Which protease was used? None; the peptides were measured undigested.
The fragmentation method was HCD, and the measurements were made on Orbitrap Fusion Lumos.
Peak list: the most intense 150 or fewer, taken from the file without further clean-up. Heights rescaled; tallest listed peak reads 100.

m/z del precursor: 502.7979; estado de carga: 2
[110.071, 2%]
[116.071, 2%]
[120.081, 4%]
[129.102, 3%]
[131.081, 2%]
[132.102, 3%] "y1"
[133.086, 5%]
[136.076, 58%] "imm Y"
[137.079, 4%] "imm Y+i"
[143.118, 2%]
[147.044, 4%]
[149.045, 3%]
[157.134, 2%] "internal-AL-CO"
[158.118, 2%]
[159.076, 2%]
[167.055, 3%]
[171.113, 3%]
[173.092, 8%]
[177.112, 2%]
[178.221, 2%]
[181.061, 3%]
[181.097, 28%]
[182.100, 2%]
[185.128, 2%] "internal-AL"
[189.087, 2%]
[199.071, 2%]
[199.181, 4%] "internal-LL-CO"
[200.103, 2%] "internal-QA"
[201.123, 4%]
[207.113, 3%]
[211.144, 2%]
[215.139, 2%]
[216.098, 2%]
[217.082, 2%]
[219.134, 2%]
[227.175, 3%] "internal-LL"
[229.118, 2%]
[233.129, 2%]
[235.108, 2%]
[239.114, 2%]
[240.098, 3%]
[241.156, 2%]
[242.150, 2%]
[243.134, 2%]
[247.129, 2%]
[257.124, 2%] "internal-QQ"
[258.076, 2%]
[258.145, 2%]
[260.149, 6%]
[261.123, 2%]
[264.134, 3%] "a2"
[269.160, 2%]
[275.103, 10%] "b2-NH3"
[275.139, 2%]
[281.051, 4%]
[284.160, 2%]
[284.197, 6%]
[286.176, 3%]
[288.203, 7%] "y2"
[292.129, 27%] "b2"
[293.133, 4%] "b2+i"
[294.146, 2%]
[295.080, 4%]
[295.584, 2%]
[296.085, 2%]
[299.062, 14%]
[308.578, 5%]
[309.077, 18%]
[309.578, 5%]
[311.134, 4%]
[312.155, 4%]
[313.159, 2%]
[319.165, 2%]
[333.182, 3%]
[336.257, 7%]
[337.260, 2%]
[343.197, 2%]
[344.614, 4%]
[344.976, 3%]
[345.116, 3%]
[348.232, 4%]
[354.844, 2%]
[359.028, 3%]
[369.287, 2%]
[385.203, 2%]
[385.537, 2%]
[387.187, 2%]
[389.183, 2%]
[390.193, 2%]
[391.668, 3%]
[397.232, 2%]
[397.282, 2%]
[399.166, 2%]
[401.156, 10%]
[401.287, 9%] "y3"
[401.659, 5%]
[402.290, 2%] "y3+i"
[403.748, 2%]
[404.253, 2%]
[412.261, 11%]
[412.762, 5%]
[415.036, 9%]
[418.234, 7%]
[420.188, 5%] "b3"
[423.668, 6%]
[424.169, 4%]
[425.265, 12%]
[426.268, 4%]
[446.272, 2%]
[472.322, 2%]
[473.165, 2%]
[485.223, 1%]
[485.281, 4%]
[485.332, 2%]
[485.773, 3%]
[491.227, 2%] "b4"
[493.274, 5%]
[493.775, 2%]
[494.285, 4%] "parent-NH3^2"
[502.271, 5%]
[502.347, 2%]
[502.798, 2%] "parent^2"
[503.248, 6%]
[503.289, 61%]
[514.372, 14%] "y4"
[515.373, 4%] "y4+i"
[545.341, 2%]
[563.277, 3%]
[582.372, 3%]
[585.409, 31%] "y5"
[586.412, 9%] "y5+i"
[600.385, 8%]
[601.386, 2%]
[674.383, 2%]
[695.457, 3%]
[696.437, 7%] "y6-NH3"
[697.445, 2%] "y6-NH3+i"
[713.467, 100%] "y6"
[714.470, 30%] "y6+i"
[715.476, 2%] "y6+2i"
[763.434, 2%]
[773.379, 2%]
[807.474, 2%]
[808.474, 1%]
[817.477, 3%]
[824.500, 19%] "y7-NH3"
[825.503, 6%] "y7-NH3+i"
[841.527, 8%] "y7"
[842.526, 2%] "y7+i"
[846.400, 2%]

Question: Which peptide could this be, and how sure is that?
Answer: {"YQQALLRI": "99%"}